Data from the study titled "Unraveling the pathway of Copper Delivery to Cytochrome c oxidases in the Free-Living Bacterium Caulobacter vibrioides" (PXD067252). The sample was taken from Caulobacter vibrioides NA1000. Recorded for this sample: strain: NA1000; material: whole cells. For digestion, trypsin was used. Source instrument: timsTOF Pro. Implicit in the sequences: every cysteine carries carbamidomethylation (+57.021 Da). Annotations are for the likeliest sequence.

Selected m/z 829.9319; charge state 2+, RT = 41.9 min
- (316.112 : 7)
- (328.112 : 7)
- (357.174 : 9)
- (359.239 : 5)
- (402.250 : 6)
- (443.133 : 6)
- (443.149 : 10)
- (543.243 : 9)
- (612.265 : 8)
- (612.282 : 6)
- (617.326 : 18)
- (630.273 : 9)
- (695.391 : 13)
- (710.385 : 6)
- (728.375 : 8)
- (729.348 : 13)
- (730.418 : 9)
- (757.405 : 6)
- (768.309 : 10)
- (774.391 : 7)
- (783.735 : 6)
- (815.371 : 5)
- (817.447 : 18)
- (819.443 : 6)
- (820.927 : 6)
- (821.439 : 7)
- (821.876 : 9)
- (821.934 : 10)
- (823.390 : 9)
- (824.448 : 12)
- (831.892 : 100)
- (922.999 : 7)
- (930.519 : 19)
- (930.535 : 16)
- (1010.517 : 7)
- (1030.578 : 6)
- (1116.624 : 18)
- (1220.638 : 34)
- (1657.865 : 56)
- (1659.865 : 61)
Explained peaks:
359.239 y3+
617.326 y5+
730.418 y6+
817.447 y7+
930.519 y8+
1116.624 y10+
357.174 b4+
543.243 b6+
630.273 b7+
729.348 b8+
612.265 b7-H2O+
820.927 p-H2O++
316.112 int EGQ[Deamidated]
Putative peptide: LGGEGQ[Deamidated]SVLSLEEALR (good, 95%)
Monoisotopic mass: 1657.8523 Da
Error: -1.8 ppm
Matched intensity: 25%
Bond coverage: 8 of 15
From protein: Threonine--tRNA ligase (thrS, B8GZS7)
Protein positions: 617-632
Protein's organism: Caulobacter vibrioides
Neutral mass: 1657.849 Da